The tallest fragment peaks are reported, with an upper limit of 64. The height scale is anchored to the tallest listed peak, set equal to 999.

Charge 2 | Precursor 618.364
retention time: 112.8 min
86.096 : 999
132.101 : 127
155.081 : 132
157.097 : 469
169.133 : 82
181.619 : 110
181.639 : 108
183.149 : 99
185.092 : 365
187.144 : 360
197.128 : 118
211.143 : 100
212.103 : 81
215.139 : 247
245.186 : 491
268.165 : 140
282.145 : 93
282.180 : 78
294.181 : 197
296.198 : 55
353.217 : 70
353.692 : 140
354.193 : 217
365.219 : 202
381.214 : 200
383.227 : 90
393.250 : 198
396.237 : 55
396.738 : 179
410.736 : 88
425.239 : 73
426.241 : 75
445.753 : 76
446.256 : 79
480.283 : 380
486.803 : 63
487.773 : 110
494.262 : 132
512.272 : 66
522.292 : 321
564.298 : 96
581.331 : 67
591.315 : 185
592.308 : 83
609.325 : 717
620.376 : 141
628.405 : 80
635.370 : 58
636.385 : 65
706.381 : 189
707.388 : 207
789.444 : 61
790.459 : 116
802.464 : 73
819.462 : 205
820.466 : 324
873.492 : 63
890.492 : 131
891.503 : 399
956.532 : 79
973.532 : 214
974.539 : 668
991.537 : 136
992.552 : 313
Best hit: SPPVVEPIATLL (high)
Modified residues: none
Chemical formula: C58H98N12O17
Monoisotopic mass: 1234.7173 Da
Intensity explained: 59%
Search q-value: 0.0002
Measured neutral mass: 1234.713 Da
Peptide ends: one end was not made by the enzyme
Order not fixed by the main ion series: S1-P2
Annotated peaks: 132.10 -> y1+; 245.19 -> y2+; 185.09 -> b2+; 282.15 -> b3+; 381.21 -> b4+; 480.28 -> b5+; 609.33 -> b6+; 706.38 -> b7+; 819.46 -> b8+; 890.49 -> b9+; 991.54 -> b10+; 591.32 -> b6-H2O+; 973.53 -> b10-H2O+; 157.10 -> a2+; 353.22 -> a4+; 581.33 -> a6+; 169.13 -> PV-CO internal; 183.15 -> PI-CO internal; 187.14 -> TL-CO internal; 197.13 -> PV internal; 211.14 -> PI internal; 215.14 -> TL internal; 282.18 -> PIA internal; 294.18 -> PPV internal; 296.20 -> PVV internal; 383.23 -> PIAT internal; 393.25 -> PPVV internal; 425.24 -> PVVE internal; 522.29 -> PPVVE internal; 86.10 -> immonium L/I

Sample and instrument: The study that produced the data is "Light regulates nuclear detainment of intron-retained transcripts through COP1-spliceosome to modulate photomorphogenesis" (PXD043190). The sample originates from Arabidopsis thaliana. Sample details: genotype: DCS2 overexpression (YFP tag); treatment: immunoprecipitation bait DCS2 (YFP tag). The enzyme used for digestion was trypsin. Tandem mass spectra were obtained on Orbitrap Fusion by means of HCD fragmentation.